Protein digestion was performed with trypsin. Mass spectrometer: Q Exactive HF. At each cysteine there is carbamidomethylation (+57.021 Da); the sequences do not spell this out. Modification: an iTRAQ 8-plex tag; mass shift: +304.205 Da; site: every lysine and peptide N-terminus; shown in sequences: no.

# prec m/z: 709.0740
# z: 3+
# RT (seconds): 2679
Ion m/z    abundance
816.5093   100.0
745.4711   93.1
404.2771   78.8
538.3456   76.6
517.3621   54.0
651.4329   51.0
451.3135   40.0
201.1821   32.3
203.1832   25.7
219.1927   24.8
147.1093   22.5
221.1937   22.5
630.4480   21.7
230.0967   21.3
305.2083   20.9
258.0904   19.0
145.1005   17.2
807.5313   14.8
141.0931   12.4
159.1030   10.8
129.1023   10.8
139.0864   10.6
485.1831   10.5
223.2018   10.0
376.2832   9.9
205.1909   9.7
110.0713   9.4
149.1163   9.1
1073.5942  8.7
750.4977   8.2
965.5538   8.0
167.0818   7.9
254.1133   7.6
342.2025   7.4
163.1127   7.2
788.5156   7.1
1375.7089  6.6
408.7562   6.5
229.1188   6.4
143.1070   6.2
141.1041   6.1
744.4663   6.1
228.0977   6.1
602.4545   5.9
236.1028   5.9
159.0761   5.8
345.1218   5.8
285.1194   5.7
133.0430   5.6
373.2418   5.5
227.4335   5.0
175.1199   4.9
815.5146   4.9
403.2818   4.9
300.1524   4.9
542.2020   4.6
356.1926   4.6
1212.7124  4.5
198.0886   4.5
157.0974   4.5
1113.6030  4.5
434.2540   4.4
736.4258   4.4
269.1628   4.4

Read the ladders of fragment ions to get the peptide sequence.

For precursor m/z 709.0740 and charge 3+: neutral mass 2124.200 Da.

y ladder as read from the C-terminus, with water plus a proton (19.018) as the base:
y1 451.3135: +432.2957 = K(+304.21)
y2 538.3456: +87.0321 = S
y3 651.4329: +113.0873 = L/I
y4 750.4977: +99.0648 = V
y5 807.5313: +57.0336 = G
From the final y ion to the whole peptide (MH+): 1317.68 = an unread stretch

b series from the N-terminal end, starting value H+ (1.007):
b1 404.2771: +403.2698 = V with the terminal +304.21
b2 517.3621: +113.0850 = L/I
b3 630.4480: +113.0859 = L/I
b4 745.4711: +115.0231 = D
b5 816.5093: +71.0382 = A
b7 1073.5942: +257.0849 = a gap that could be C(+57.02) + P, or E + Q
b(n) 1375.7089: +302.1147 = an unread stretch

From b 1073.5942, y 807.5313 and the neutral mass: 245.09 = a gap that could be M + N

Partial sequence: VLLDA<gap 257.0849><gap 245.09>GVLSK. I and L are not distinguished.

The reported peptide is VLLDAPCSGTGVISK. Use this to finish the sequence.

257.0849: PC(cam), 257.083 by calculation
245.09: SGT, 245.101 by calculation
Total: 2124.207 Da calculated, 2124.200 Da from the precursor.

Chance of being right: 0.99
Fragment matches:
b5: 816.5093
b4: 745.4711
b1: 404.2771
y2: 538.3456
b2: 517.3621
y3: 651.4329
y1: 451.3135
b3: 630.4480
int PC-CO: 230.0967
intact tag: 305.2083
int PC: 258.0904
y5: 807.5313
int GV-CO: 129.1023
a1: 376.2832
b7: 1073.5942
y4: 750.4977
int LLD: 342.2025
a5: 788.5156
b11: 1375.7089
int LD: 229.1188
a3: 602.4545
int GT: 159.0761
int PCS: 345.1218
imm(C(cam)): 133.0430
int LDA: 300.1524
int GV: 157.0974